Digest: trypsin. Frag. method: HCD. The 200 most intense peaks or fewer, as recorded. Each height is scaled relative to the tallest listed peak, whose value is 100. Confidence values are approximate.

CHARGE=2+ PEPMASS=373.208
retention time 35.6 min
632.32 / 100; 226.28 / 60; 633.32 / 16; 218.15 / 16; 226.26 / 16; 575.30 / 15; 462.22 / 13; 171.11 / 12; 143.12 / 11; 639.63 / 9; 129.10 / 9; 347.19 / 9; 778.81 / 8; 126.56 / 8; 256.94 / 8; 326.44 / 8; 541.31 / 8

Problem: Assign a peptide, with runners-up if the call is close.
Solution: LGLDEAK
Posterior probability: 99%

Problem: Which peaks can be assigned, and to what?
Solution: y1-H2O at 129.10; a2 at 143.12; b2 at 171.11; y2 at 218.15; y3 at 347.19; y4 at 462.22; y5 at 575.30; y6 at 632.32; y6 iso1 at 633.32

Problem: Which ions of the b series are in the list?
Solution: b2.

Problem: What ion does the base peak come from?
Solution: m/z 632.32: y6, the last 6 residues (GLDEAK), charge 1+.